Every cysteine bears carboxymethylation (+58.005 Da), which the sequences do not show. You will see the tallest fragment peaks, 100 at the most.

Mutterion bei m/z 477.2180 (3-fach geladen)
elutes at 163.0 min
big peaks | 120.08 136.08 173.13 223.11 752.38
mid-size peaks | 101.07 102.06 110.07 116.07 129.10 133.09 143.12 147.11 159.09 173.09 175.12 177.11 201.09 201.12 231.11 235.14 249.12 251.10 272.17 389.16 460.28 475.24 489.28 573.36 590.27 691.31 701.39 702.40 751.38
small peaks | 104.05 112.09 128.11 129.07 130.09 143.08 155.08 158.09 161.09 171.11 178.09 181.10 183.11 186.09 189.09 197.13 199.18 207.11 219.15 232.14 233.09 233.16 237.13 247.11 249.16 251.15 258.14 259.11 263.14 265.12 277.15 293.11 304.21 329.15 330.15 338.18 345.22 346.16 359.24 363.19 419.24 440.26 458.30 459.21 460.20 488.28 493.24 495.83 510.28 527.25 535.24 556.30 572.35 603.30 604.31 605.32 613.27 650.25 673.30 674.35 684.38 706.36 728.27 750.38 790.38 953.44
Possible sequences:
1) EFAEYVTN[+0.9840]HYR (prob. 0.95)
Mods: deamidation on N8 | Theoretical neutral mass: 1428.6310 Da | Precursor error: +0.8 ppm | Share of listed intensity explained: 26% | Residues the ladder does not order: E1-E4
Fragment assignments:
m/z 102.06: a1
m/z 110.07: H immonium
m/z 112.09: R-NH3 immonium
m/z 120.08: F immonium
m/z 136.08: Y immonium
m/z 158.09: y1-NH3
m/z 175.12: y1
m/z 249.12: a2
m/z 259.11: b2-H2O
m/z 338.18: y2
m/z 346.16: y5^2
m/z 475.24: y3
m/z 590.27: y4
m/z 673.30: y5-H2O
m/z 691.31: y5
m/z 790.38: y6
m/z 953.44: y7

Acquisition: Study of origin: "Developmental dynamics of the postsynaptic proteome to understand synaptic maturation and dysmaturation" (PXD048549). Species in the dataset: Callithrix jacchus and Mus musculus. Sample details: health: normal; time: adult; extract: postsynaptic density fraction. Digestion was done with trypsin. For these measurements the instrument was Q Exactive HF-X and fragmentation was done by HCD.